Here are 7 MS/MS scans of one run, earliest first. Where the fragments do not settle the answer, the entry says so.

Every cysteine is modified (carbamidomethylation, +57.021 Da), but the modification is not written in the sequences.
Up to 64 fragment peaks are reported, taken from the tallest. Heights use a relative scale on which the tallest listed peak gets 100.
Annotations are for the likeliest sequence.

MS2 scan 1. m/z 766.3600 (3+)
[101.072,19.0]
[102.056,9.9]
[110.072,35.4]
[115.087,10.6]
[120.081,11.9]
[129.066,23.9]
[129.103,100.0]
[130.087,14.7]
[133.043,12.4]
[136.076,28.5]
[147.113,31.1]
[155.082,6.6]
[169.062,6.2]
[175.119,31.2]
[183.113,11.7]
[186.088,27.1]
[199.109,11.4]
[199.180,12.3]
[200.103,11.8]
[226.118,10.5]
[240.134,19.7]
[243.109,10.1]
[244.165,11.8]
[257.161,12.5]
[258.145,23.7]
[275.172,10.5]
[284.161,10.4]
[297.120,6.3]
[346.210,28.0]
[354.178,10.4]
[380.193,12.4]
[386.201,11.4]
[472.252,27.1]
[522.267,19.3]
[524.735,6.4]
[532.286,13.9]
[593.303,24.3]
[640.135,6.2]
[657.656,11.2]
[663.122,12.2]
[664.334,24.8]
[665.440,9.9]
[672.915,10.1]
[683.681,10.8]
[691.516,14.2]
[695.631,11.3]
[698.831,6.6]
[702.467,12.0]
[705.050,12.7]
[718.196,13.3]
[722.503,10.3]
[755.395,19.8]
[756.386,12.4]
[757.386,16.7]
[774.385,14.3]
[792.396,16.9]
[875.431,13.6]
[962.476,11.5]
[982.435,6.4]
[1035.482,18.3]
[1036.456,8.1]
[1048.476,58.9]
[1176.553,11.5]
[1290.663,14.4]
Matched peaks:
* 147.11 = y1 +K
* 275.17 = y2 +Q
* 346.21 = y3 +A
* 532.29 = y4 +W
* 774.39 = y7 +GNA
* 875.43 = y8 +T
* 1035.48 = y9 +C
* 380.19 = b3 +IEH
* 226.12 = b4(2+) +A
* 522.27 = b5 +A
* 593.30 = b6 +A
* 664.33 = b7 +A
* 792.40 = b8 +Q
* 129.10 = y1-18
* 130.09 = y1-17
* 257.16 = y2-18
* 258.15 = y2-17
* 243.11 = internal GQG
* 101.07 = Imm-Q
* 102.06 = Imm-E
* 110.07 = Imm-H
* 133.04 = Imm-C(cam)
Proposed sequence: IEHAAAAQGQGQ(deam)VCTGNAWAQK
Certainty: tentative, 55%
Alternatives: IEHAAAAQGQ(deam)GQVCTGNAWAQK [tentative, 40%]; IEHAAAAQGQGQVCTGNAWAQK at M+1 [speculative, 5%]

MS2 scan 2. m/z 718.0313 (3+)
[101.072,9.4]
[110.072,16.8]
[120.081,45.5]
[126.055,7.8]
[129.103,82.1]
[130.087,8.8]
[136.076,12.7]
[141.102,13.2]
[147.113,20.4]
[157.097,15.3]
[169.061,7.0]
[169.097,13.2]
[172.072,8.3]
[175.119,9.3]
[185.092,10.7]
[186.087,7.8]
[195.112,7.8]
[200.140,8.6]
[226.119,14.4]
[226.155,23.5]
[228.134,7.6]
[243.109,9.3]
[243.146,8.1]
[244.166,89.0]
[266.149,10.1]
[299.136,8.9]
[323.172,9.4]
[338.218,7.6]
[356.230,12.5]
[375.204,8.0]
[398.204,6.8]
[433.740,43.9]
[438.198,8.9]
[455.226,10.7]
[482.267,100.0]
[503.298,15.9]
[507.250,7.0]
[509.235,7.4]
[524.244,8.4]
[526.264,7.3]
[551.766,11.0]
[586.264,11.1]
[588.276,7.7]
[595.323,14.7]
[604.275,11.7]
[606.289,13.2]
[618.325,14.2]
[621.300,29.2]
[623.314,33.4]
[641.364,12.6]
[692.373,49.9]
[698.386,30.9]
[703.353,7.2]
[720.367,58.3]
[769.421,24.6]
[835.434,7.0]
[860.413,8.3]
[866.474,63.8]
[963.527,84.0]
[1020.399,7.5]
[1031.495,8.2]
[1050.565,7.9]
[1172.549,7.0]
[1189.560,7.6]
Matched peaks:
* 147.11 = y1 +K
* 244.17 = y2 +P
* 641.36 = y6
* 698.39 = y7 +G
* 769.42 = y8 +A
* 866.47 = y9 +P
* 433.74 = y9(2+)
* 963.53 = y10 +P
* 482.27 = y10(2+)
* 1050.57 = y11 +S
* 243.15 = b2 +KN
* 356.23 = b3 +L
* 503.30 = b4 +F
* 618.33 = b5 +N(deam)
* 1031.50 = b9
* 551.77 = b10(2+) +A
* 1189.56 = b11 +S
* 129.10 = y1-18
* 130.09 = y1-17
* 226.16 = y2-18
* 226.12 = b2-17
* 338.22 = b3-18
* 141.10 = internal PA-28
* 157.10 = internal SP-28
* 169.10 = internal PA
* 172.07 = internal GN
* 185.09 = internal SP
* 186.09 = internal QG
* 195.11 = internal PP
* 200.14 = internal NL-28
* 228.13 = internal NL
* 243.11 = internal NQ
* 266.15 = internal PPA
* 299.14 = internal PSN
* 323.17 = internal PPAG
* 375.20 = internal NLF
* 398.20 = internal PSNV
* 524.24 = internal PAGPSN
* 101.07 = Imm-Q
* 120.08 = Imm-F
Proposed sequence: KNLFN(deam)NQGNASPPAGPSNVPK
Certainty: good, 85%
Alternatives: KNLFNN(deam)QGNASPPAGPSNVPK [speculative, 5%]; KNLFNNQ(deam)GNASPPAGPSNVPK [speculative, 5%]
The fragments leave the site open.

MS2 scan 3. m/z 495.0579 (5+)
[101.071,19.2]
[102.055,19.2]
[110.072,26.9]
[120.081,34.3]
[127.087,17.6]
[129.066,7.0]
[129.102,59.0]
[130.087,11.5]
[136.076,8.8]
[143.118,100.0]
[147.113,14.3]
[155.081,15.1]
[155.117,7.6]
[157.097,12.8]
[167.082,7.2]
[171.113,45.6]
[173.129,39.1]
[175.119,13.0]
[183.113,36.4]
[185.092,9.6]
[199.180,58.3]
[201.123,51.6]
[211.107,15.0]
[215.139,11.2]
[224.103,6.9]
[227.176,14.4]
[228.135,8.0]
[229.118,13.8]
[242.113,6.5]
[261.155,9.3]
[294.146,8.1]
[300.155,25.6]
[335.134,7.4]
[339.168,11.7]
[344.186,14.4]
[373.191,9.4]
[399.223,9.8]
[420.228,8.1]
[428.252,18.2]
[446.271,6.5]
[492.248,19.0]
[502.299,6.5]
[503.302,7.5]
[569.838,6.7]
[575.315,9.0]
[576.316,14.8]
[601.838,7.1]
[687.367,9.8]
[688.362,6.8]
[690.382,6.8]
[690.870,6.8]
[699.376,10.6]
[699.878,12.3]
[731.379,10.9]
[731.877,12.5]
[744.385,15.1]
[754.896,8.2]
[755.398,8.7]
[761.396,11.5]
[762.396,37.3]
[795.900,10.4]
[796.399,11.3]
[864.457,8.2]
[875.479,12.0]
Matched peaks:
* 147.11 = y1 +K
* 294.15 = y2 +M(ox)
* 492.25 = y4 +PT
* 601.84 = y10(2+)
* 731.38 = y13(2+) +SGD
* 795.90 = y14(2+) +E
* 171.11 = b2 +AV
* 300.16 = b3 +E
* 399.22 = b4 +V
* 129.10 = y1-18
* 130.09 = y1-17
* 428.25 = y4-64
* 575.32 = y5-64
* 569.84 = y10-64(2+)
* 699.38 = y13-64(2+)
* 143.12 = a2
* 224.10 = internal GPS-18
* 242.11 = internal GPS
* 101.07 = Imm-Q
* 102.06 = Imm-E
* 110.07 = Imm-H
* 120.08 = Imm-F
* 699.88 = y13-64(2+) 13C
* 731.88 = y13(2+) 13C
* 796.40 = y14(2+) 13C
Proposed sequence: AVEVQGPSLESGDHGKIKFPTM(ox)K
Certainty: good, 90%

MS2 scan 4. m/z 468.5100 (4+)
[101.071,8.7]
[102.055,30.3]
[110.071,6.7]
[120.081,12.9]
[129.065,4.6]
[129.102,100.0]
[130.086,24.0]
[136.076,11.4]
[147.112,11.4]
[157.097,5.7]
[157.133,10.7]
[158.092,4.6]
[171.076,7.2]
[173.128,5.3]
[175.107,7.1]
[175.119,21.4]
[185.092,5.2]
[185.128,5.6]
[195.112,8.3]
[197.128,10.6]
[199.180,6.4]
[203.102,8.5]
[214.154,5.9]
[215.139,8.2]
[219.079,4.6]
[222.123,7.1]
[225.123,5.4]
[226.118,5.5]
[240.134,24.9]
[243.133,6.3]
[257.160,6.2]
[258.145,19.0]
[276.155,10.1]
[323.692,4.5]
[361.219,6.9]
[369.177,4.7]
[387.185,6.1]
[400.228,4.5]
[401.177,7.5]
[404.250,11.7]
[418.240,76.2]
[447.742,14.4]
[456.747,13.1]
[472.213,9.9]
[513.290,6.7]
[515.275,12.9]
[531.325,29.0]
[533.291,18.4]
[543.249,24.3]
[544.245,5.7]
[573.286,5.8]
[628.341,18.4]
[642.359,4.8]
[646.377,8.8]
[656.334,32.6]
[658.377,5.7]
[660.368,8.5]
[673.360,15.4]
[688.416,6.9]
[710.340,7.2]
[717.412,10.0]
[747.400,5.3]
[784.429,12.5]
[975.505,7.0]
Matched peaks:
* 147.11 = y1 +K
* 276.16 = y2 +E
* 404.25 = y3 +K
* 533.29 = y4 +E
* 646.38 = y5 +L
* 323.69 = y5(2+)
* 717.41 = y6 +A
* 401.18 = b3 +ERD
* 472.21 = b4 +A
* 543.25 = b5 +A
* 656.33 = b6 +L
* 784.43 = b7 +K
* 456.75 = b8(2+) +Q
* 513.29 = b9(2+) +L
* 129.10 = y1-18
* 130.09 = y1-17
* 258.15 = y2-18
* 447.74 = b8-18(2+)
* 102.06 = a1
* 628.34 = a6
* 369.18 = internal EKE-18
* 387.19 = internal EKE
* 101.07 = Imm-Q
Proposed sequence: ERDAALKQLEALEKEK
Certainty: firm, 99%

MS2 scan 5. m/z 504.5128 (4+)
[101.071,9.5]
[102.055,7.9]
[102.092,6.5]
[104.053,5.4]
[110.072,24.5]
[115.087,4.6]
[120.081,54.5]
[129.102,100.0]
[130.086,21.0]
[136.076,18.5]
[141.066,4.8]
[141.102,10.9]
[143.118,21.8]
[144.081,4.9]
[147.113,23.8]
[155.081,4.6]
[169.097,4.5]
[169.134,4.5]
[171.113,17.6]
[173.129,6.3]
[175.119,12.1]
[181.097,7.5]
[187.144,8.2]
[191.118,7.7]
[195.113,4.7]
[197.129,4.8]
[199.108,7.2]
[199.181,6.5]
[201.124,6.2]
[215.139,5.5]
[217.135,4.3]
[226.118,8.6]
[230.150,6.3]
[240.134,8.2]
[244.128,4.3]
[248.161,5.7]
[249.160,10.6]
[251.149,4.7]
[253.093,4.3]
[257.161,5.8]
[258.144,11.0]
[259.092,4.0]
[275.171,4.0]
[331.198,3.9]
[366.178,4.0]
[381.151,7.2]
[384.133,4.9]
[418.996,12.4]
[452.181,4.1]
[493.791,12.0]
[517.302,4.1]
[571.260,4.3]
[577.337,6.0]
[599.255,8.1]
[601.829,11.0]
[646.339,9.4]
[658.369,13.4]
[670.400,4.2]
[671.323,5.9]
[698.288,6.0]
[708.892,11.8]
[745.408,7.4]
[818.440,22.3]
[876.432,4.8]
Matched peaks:
* 147.11 = y1 +K
* 275.17 = y2 +Q
* 517.30 = y4 +EL
* 646.34 = y5 +E
* 745.41 = y6 +V
* 171.11 = b2 +VA
* 129.10 = y1-18
* 130.09 = y1-17
* 257.16 = y2-18
* 199.11 = b4-17(2+)
* 143.12 = a2
* 258.14 = a3
* 366.18 = internal DHL
* 384.13 = internal MDH
* 101.07 = Imm-Q
* 102.06 = Imm-E
* 104.05 = Imm-M
* 110.07 = Imm-H
Proposed sequence: VADKMDHLMTKVEELQK
Certainty: good, 90%

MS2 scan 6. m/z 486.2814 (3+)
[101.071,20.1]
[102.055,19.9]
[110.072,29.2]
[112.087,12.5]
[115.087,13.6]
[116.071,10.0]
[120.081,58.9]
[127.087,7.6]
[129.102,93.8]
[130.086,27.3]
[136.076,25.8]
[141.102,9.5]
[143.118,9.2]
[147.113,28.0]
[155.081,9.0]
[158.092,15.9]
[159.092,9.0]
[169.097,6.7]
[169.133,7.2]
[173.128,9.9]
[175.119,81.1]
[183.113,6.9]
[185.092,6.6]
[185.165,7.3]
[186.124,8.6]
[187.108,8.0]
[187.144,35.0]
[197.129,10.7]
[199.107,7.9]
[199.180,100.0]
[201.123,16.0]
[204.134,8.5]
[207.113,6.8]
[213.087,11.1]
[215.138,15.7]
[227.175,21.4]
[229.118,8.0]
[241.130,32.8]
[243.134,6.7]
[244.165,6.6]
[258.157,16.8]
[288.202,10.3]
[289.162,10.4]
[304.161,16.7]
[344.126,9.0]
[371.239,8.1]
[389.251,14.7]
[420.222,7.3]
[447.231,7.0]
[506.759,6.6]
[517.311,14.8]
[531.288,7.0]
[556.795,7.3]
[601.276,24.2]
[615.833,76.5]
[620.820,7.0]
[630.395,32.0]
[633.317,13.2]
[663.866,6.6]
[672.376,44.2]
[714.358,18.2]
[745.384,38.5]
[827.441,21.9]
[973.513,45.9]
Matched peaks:
* 175.12 = y1 +R
* 288.20 = y2 +L
* 389.25 = y3 +T
* 517.31 = y4 +Q
* 630.40 = y5 +L
* 973.51 = y8 +PMD
* 615.83 = y10(2+) +TR
* 672.38 = y11(2+) +I
* 227.18 = b2 +II
* 827.44 = b7
* 158.09 = y1-17
* 371.24 = y3-18
* 186.12 = y3-18(2+)
* 556.80 = y9-17(2+)
* 663.87 = y11-17(2+)
* 199.18 = a2
* 344.13 = internal PMD
* 101.07 = Imm-Q
* 112.09 = Imm-R-17
Proposed sequence: IITRPMDLQTLR
Certainty: firm, 99%

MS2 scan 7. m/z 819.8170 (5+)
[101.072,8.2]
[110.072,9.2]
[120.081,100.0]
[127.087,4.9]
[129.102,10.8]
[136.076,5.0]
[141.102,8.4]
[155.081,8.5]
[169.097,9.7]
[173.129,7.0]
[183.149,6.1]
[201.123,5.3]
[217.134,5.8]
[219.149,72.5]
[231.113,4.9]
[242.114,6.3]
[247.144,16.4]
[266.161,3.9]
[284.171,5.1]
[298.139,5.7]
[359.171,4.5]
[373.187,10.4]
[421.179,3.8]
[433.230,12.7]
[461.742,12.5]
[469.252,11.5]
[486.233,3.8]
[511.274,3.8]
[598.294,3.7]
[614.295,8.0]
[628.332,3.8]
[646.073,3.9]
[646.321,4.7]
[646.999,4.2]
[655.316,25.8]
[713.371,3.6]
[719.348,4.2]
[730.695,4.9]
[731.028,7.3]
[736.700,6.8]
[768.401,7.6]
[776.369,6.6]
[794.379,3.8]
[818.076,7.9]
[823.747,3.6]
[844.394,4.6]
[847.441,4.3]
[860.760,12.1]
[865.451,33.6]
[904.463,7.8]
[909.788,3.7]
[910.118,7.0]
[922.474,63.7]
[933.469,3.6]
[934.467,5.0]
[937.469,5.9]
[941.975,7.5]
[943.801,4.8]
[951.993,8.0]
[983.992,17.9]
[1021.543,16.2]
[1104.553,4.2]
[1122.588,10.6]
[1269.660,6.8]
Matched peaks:
* 284.17 = y2 +HK
* 469.25 = y5 +GGA
* 598.29 = y6 +E
* 655.32 = y7 +G
* 768.40 = y8 +L
* 865.45 = y9 +P
* 433.23 = y9(2+)
* 922.47 = y10 +G
* 461.74 = y10(2+)
* 1021.54 = y11 +V
* 511.27 = y11(2+)
* 1122.59 = y12 +T
* 1269.66 = y13 +F
* 941.98 = y19(2+)
* 247.14 = b2 +FV
* 129.10 = y1-18
* 266.16 = y2-18
* 847.44 = y9-18
* 904.46 = y10-18
* 933.47 = y19-17(2+)
* 219.15 = a2
* 127.09 = internal PG-28
* 141.10 = internal PA-28
* 155.08 = internal PG
* 169.10 = internal PA
* 173.13 = internal TV-28
* 201.12 = internal TV
* 242.11 = internal PGS
* 298.14 = internal PAE
* 373.19 = internal PFQ
* 486.23 = internal PGSPF
* 614.30 = internal PGSPFQ
* 101.07 = Imm-Q
* 110.07 = Imm-H
* 120.08 = Imm-F
* 136.08 = Imm-Y
Proposed sequence: FVPAEM(ox)GTHTVSVKYKGQHVPGSPFQFTVGPLGEGGAHK
Certainty: good, 90%

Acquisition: The origin of the sample is Homo sapiens. Sample conditions: material: peripheral blood mononuclear cells; treatment: inflammatory stimulation plus dexamethasone; extract: nuclear proteins; method: Q Exactive LC-MS/MS. Proteins were proteolysed with trypsin. Fragment ions were generated by HCD.